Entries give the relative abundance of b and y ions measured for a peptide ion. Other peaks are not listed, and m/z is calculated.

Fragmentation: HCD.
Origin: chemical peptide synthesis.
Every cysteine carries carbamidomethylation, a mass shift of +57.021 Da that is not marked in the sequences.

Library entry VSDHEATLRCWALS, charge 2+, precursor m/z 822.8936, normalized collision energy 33
106.050	43	y1
110.071	500	immonium H
187.108	54	b2
219.134	130	y2
439.194	478	b4
505.257	65	b9²⁺
568.236	510	b5
585.272	413	b10²⁺
639.273	250	b6
672.330	380	y11²⁺
678.312	521	b11²⁺
713.830	999	b12²⁺
770.372	337	b13²⁺
773.359	76	y13²⁺
792.382	271	y6
853.405	43	b8
905.466	206	y7
1006.514	456	y8
1009.506	87	b9
1077.551	923	y9
1169.537	54	b10
1206.594	815	y10
1343.652	87	y11
1355.616	65	b11
1426.653	119	b12

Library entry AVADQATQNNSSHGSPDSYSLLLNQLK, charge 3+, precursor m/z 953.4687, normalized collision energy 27
147.113	61	y1
171.113	787	b2
242.150	272	b3
260.197	71	y2
357.177	252	b4
388.255	61	y3
485.235	192	b5
502.298	282	y4
546.327	10	y9²⁺
556.273	242	b6
615.382	282	y5
657.320	71	b7
662.797	20	b13²⁺
695.882	222	y12²⁺
728.466	272	y6
734.824	91	b15²⁺
739.398	20	y13²⁺
785.379	61	b8
836.439	61	y15²⁺
841.551	131	y7
879.955	71	y16²⁺
899.422	30	b9
923.471	121	y17²⁺
928.583	242	y8
965.912	10	b19²⁺
980.492	172	y18²⁺
1009.428	30	b20²⁺
1013.465	30	b10
1037.514	404	y19²⁺
1065.970	10	b21²⁺
1091.646	91	y9
1101.543	293	y20²⁺
1122.512	20	b22²⁺
1152.067	999	y21²⁺
1178.678	151	y10
1187.585	838	y22²⁺
1236.075	10	b24²⁺
1251.615	222	y23²⁺
1293.705	30	y11
1300.105	30	b25²⁺
1309.128	353	y24²⁺
1324.588	20	b13
1344.647	545	y25²⁺
1390.758	343	y12
1468.641	71	b15
1477.790	50	y13
1534.811	101	y14
1671.870	30	y15
1758.902	20	y16
1845.934	20	y17

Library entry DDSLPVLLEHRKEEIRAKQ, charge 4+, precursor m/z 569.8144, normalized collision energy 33
147.076	80	y1
231.061	260	b2
308.200	20	y5²⁺
318.093	240	b3
432.249	10	y10³⁺
512.958	20	y12³⁺
550.653	130	y13³⁺
579.341	20	y9²⁺
583.676	80	y14³⁺
615.394	30	y5
616.027	999	y15³⁺
647.871	150	y10²⁺
653.721	50	y16³⁺
682.732	20	y17³⁺
712.392	130	y11²⁺
744.436	20	y6
768.934	220	y12²⁺
825.476	519	y13²⁺
875.010	160	y14²⁺
923.536	120	y15²⁺

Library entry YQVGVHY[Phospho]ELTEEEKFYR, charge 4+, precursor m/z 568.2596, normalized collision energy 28
175.119	20	y1
292.129	220	b2
307.176	30	y4²⁺
338.182	30	y2
371.698	40	y5²⁺
391.198	20	b3
485.251	100	y3
500.740	20	y7²⁺
551.264	40	y8²⁺
575.250	150	y12³⁺
607.806	20	y9²⁺
608.273	40	y13³⁺
613.346	50	y4
627.280	420	y14³⁺
660.303	999	y15³⁺
672.328	10	y10²⁺
702.989	10	y16³⁺
742.388	70	y5
793.842	60	y11²⁺
862.372	50	y12²⁺
871.431	40	y6
940.417	30	y14²⁺
1000.473	40	y7

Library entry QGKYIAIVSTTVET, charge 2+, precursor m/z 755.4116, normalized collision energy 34
120.066	396	y1
186.087	57	b2
249.108	320	y2
314.182	170	b3
387.729	320	b7²⁺
437.263	565	b8²⁺
477.246	264	b4
480.779	283	b9²⁺
590.330	358	b5
661.367	641	b6
774.451	999	b7
873.519	565	b8
960.551	189	b9
1162.647	38	b11

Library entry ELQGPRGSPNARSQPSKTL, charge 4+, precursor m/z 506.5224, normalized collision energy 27
132.102	30	y1
233.150	90	y2
243.134	30	b2
361.245	10	y3
400.223	120	y11³⁺
494.283	30	y9²⁺
500.274	20	y14³⁺
532.625	110	y15³⁺
551.304	60	y10²⁺
551.632	999	y16³⁺
594.319	370	y17³⁺
599.831	230	y11²⁺
632.013	30	y18³⁺
671.857	20	y13²⁺

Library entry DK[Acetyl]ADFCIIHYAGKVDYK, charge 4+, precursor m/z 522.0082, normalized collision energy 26
147.113	170	y1
286.140	549	b2
310.176	879	y2
357.177	180	b3
472.204	50	b4
489.587	110	y12³⁺
524.271	90	y4
538.610	500	y13³⁺
540.777	380	y9²⁺
576.952	360	y14³⁺
592.619	250	b15³⁺
597.319	519	y10²⁺
600.631	999	y15³⁺
619.272	70	b5
652.366	240	y5
653.861	440	y11²⁺
709.388	60	y6
733.877	769	y12²⁺
779.303	60	b6
807.411	639	y13²⁺
864.924	310	y14²⁺
943.488	150	y8

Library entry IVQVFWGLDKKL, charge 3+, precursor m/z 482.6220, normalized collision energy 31
132.102	121	y1
213.160	861	b2
260.197	448	y2
308.705	34	y5²⁺
337.216	86	y6²⁺
341.218	362	b3
388.292	689	y3
430.255	362	y7²⁺
440.287	86	b4
503.319	276	y4
503.790	431	y8²⁺
553.324	603	y9²⁺
616.403	172	y5
617.353	999	y10²⁺
666.887	603	y11²⁺
673.424	913	y6
859.504	706	y7
1006.572	723	y8
1105.641	258	y9

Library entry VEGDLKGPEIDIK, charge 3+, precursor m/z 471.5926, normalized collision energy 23
147.113	30	y1
229.118	260	b2
260.197	220	y2
286.140	10	b3
386.216	10	y7²⁺
401.167	20	b4
450.263	20	y8²⁺
488.308	10	y4
506.806	120	y9²⁺
564.319	20	y10²⁺
577.290	80	b11²⁺
592.830	999	y11²⁺
657.351	529	y12²⁺
714.403	10	y6
771.425	80	y7
925.463	90	b9

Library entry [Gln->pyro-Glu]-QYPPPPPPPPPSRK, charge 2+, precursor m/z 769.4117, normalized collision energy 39
147.113	20	y1
275.103	30	b2
372.155	999	b3
389.732	519	y7²⁺
438.259	559	y8²⁺
469.208	180	b4
486.785	490	y9²⁺
487.299	220	y4
535.311	340	y10²⁺
566.261	20	b5
583.838	120	y11²⁺
584.352	240	y5
632.364	70	y12²⁺
681.404	390	y6
778.457	649	y7
875.510	819	y8
972.562	909	y9
1069.615	669	y10
1166.668	260	y11